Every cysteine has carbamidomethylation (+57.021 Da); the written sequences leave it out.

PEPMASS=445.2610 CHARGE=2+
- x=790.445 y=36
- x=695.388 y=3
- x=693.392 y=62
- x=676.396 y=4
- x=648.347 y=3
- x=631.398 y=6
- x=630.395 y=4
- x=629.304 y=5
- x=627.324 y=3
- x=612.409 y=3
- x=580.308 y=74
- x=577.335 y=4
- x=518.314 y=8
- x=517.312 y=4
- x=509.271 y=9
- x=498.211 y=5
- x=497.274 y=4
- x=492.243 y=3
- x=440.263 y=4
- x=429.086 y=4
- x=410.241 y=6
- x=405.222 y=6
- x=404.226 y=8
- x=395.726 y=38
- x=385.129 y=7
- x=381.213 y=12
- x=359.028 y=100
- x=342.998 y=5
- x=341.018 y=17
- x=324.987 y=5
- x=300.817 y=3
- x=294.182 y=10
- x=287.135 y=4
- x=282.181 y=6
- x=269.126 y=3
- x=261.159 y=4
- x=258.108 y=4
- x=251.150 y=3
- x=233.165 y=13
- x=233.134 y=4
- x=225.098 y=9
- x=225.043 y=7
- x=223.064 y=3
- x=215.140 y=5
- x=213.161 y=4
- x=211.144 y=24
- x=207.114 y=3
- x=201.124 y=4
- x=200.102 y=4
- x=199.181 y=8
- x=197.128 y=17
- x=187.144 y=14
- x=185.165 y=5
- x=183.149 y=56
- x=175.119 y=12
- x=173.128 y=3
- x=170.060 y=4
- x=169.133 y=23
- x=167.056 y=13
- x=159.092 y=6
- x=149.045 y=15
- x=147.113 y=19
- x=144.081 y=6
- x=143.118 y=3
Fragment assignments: 147.113 (y1 +K), 294.182 (y2 +F), 381.213 (y3 +S), 509.271 (y4 +Q), 580.308 (y5 +A), 693.392 (y6 +L), 790.445 (y7 +P), 395.726 (y7^2), 197.128 (b2 +VP), 492.243 (y4-17), 169.133 (a2), 269.126 (int(AQS-18)), 282.181 (int(PLA)), 287.135 (int(AQS)), 410.241 (int(PLAQ)), 497.274 (int(PLAQS))
Best match: VPLAQSFK (0.99)
Mods: none; Elemental formula: C42H68N10O11; Theoretical neutral mass: 888.5069 Da; Error: +0.6 ppm; Explained intensity: 43%; Bonds covered: 7 of 7; Observed mass: 888.507 Da; Specificity: one end was not made by the enzyme; Order not fixed by the main ion series: none

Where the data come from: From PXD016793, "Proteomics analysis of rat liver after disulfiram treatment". Taxonomy: Rattus norvegicus. Experimental condition: strain: Sprague-Dawley; material: liver; treatment: disulfiram; dose: 100 mg/kg body weight; medium: standard diet; time: 12 weeks. The sample was digested using trypsin. The spectra come from Q Exactive, and fragmentation was by HCD.